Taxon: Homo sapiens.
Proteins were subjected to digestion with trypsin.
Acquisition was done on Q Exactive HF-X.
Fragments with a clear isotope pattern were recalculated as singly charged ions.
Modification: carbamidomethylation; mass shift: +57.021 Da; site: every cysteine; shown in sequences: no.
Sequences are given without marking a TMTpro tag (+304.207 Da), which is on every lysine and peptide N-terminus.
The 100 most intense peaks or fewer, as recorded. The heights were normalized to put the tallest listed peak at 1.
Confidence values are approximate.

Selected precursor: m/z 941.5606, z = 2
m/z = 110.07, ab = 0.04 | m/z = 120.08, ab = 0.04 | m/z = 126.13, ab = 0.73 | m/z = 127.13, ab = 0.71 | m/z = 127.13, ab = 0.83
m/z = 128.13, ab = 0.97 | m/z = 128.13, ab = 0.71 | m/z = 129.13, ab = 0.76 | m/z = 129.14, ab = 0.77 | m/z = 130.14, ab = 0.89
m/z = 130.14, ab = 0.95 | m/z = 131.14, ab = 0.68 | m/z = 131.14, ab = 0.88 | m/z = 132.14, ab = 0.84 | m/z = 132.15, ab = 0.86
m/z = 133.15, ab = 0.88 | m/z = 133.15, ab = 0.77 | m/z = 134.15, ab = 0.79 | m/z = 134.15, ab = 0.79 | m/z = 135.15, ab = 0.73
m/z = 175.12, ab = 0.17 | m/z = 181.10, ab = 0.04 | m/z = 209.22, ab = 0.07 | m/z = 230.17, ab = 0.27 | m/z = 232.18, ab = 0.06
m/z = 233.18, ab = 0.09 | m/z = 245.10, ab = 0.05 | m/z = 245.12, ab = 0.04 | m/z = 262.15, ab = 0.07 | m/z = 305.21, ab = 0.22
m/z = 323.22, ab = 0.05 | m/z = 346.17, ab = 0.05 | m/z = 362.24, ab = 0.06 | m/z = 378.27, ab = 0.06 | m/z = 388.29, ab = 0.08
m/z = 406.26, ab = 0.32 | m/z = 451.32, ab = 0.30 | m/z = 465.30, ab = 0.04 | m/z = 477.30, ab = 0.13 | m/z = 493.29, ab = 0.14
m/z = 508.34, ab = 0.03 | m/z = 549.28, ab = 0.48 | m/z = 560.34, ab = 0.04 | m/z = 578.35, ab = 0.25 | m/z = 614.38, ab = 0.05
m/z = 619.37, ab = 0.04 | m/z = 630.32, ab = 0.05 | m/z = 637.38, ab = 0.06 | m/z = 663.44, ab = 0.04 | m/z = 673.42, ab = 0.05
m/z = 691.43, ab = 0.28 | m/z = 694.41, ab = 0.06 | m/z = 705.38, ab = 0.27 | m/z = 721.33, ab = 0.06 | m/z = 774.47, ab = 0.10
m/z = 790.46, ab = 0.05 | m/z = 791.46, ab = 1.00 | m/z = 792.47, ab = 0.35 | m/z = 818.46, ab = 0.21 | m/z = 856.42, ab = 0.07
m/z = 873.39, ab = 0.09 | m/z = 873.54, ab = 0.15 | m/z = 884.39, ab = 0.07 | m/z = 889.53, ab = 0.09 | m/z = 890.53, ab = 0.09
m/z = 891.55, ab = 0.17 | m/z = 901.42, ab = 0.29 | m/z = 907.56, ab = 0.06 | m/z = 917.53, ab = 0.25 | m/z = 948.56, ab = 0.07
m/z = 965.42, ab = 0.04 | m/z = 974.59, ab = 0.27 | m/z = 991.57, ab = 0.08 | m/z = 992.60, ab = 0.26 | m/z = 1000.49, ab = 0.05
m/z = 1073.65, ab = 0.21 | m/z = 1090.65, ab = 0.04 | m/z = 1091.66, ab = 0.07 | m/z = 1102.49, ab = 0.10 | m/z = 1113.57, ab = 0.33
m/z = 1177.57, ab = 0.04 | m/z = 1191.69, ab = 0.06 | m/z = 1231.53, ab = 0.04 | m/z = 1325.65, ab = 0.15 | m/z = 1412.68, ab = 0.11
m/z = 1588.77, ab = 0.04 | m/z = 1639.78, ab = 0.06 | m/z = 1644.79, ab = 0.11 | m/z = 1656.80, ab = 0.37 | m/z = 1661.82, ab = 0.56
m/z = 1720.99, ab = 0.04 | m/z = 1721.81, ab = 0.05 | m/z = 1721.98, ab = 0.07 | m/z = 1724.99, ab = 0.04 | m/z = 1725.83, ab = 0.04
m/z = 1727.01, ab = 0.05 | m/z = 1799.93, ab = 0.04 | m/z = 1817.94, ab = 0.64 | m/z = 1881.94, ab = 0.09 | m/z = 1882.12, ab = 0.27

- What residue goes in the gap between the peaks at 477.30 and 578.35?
  A gap of 101.05 fits threonine (T), residue mass 101.05.

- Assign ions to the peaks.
  451.32 = y1, 637.38 = y3, 694.41 = y4, 791.46 = y5, 890.53 = y6, 991.57 = y7, 1090.65 = y8, 1191.69 = y9, 406.26 = b1, 477.30 = b2, 578.35 = b3, 691.43 = b4, 792.47 = b5, 891.55 = b6, 992.60 = b7, 1091.66 = b8, 619.37 = y3-H2O, 560.34 = b3-H2O, 673.42 = b4-H2O, 774.47 = b5-H2O, 873.54 = b6-H2O, 974.59 = b7-H2O, 1073.65 = b8-H2O, 378.27 = a1, 663.44 = a4, 1882.12 = prec, 305.21 = cleaved tag, 126.13 = reporter ion, 127.13 = reporter ion, 127.13 = reporter ion, 128.13 = reporter ion, 128.13 = reporter ion, 129.13 = reporter ion, 129.14 = reporter ion, 130.14 = reporter ion, 130.14 = reporter ion, 131.14 = reporter ion, 131.14 = reporter ion, 132.14 = reporter ion, 132.15 = reporter ion, 133.15 = reporter ion, 133.15 = reporter ion, 134.15 = reporter ion, 134.15 = reporter ion, 135.15 = reporter ion

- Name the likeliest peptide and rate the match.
  1. TATLTVTVPGGEK, probability 99%

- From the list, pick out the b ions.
  b1, b2, b3, b4, b5, b6, b7 and b8.

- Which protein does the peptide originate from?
  Isoform 3 of Titin (TTN, Q8WZ42-3), residues 4421 to 4433.

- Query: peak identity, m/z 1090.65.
  Ion y8 is the peak at m/z 1090.65: the last 8 residues (VTVPGGEK), charge 1+.